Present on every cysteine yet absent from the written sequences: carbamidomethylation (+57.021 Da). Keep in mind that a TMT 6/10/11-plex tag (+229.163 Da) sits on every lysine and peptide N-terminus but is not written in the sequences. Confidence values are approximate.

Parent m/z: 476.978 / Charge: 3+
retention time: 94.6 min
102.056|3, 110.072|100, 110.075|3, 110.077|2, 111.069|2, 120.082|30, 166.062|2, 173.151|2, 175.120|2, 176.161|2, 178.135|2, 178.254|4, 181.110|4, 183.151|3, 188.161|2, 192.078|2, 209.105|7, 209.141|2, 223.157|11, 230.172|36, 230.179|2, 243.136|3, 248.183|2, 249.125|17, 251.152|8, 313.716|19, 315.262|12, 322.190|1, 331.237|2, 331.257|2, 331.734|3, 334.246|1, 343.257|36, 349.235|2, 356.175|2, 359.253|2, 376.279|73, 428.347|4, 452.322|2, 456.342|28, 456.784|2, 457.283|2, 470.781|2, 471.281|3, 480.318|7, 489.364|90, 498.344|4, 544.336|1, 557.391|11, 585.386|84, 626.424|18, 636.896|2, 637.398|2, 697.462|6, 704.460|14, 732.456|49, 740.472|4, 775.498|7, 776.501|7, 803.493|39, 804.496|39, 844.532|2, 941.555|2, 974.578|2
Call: LIEFAHLK (high, 99%)
PTMs: only the fixed ones
Chemical formula: C63[13C]8H115N13[15N]2O15
Calculated mass: 1427.8906 Da
Share of listed intensity explained: 90%
Bonds covered: 7 of 7
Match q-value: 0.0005
From protein: HipA-like C-terminal domain-containing protein (Dhaf_4948, B8G0K5)
Position in protein: 100-107
Taxon: Desulfitobacterium hafniense
Neutral mass: 1427.912 Da
Order not fixed by the main ion series: none
Annotated peaks: 110.072 immonium H; 489.364 y2; 585.386 b3; 376.279 y1; 732.456 b4; 804.496 b5 isotope; 803.493 b5; 230.172 intact tag; 343.257 b1; 120.082 immonium F; 456.342 b2; 313.716 y3++; 626.424 y3; 704.460 a4; 315.262 a1; 223.157 int(HL-CO); 557.391 a3; 251.152 int(HL); 209.105 int(AH); 776.501 a5 isotope; 775.498 a5; 697.462 y4; 428.347 a2; 181.110 int(AH-CO); 102.056 immonium E; 243.136 int(IE); 471.281 b6++ isotope; 470.781 b6++; 844.532 y5; 356.175 int(FAH); 349.235 y4++; 359.253 y1-NH3; 322.190 int(AHL)

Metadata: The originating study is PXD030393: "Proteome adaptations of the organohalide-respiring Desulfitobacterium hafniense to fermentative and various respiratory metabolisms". Sampled organism(s): Desulfitobacterium hafniense DCB-2. Experimental condition: strain: DCB-2; material: cells; extract: OFF-Gel peptide fraction; fraction: 09. The protease used was trypsin. The instrument was Orbitrap Fusion Lumos, and the fragmentation method was HCD.